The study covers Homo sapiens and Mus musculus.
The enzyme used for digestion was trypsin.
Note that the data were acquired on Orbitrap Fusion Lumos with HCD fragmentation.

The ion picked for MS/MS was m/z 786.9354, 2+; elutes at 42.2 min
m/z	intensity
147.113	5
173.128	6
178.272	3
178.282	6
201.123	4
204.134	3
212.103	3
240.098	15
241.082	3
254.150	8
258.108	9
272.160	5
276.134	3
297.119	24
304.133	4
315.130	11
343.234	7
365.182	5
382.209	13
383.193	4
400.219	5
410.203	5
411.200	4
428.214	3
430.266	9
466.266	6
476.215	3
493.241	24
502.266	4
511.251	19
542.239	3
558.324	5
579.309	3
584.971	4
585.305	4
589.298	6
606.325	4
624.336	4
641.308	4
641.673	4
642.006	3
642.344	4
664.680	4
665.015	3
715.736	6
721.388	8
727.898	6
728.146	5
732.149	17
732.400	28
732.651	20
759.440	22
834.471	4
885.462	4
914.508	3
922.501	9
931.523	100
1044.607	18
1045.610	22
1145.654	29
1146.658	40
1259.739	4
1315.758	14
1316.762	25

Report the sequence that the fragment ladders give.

For the precursor at m/z 786.9354 in charge state 2+, the neutral mass is 1571.856 Da.

The y ladder begins at 19.018 (water plus a proton) and is read from the C-terminus:
y1 147.113: +128.095 = K
y3 343.234: +196.121 = possibly P + V (order not shown)
y4 430.266: +87.032 = S
y5 558.324: +128.058 = Q
y6 721.388: +163.064 = Y
y7 834.471: +113.083 = L/I
y8 931.523: +97.052 = P
y9 1044.607: +113.084 = L/I
y10 1145.654: +101.047 = T
y12 1315.758: +170.104 = possibly A + V, or G + L/I (order not shown)
Whole peptide (MH+) minus the last y ion: 257.11 = possibly A + W, or E + Q (order not shown)

b ions, from the N-terminus, starting at a proton (1.007):
b2 258.108: +257.101 = possibly A + W, or C(+57.02) + P, or E + Q (order not shown)
b3 315.130: +57.022 = G
b4 428.214: +113.084 = L/I
b6 642.344: +214.130 = possibly L/I + T (order not shown)

What the steps support is (257.101 Da)GLTLPLYQS(196.121 Da)K; they leave the rest open. Leu and Ile weigh the same, so both are written L.

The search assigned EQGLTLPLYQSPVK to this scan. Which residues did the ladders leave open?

257.101: EQ, 257.101 by calculation
196.121: PV, 196.121 by calculation
Total: 1571.856 Da calculated, 1571.856 Da from the precursor.

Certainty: 99%
Peak annotations: 147.11 (y1); 240.10 (b2-H2O); 241.08 (b2-NH3); 254.15 (int(GLT-H2O)); 258.11 (b2); 272.16 (int(GLT)); 297.12 (b3-H2O); 315.13 (b3); 343.23 (y3); 400.22 (a4); 410.20 (b4-H2O); 428.21 (b4); 430.27 (y4); 466.27 (y8++); 476.22 (int(YQSP)); 502.27 (int(PLYQ)); 511.25 (b5-H2O); 558.32 (y5); 589.30 (int(PLYQS)); 624.34 (b6-H2O); 642.34 (b6); 721.39 (y6); 834.47 (y7); 931.52 (y8); 1044.61 (y9); 1045.61 (y9 M+1); 1145.65 (y10); 1146.66 (y10 M+1); 1315.76 (y12)